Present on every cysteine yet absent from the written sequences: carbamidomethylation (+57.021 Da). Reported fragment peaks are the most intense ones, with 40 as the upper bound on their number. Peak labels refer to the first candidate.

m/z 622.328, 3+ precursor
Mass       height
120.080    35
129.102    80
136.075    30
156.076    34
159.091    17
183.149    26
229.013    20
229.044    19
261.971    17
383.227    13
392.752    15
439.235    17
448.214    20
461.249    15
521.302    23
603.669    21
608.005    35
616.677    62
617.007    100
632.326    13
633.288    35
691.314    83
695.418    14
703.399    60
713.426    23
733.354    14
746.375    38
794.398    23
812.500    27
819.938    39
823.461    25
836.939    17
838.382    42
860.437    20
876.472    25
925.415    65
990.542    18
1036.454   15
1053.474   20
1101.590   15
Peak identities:
ion	m/z
F immonium	120.080
W immonium	159.091
y4	448.214
y6	691.314
b6-H2O	695.418
b6	713.426
b7	812.500
y7	838.382
y8	925.415
y9-NH3	1036.454
y9	1053.474
Possible peptides:
1. KRLDVTVQSFGWSDRA 90%
PTMs: none
Elemental formula: C82H129N25O25
Calculated mass: 1863.9591 Da
Matched intensity: 29%
Bond coverage: 6 of 15
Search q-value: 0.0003
Measured neutral mass: 1863.962 Da

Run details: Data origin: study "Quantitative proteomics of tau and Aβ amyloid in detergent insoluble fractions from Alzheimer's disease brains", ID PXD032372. Taxonomy: Homo sapiens. Experimental condition: material: frontal cortex; clinical group: Alzheimer's disease. Enzyme: Lys-N. Spectra from Orbitrap Eclipse, fragmentation method HCD.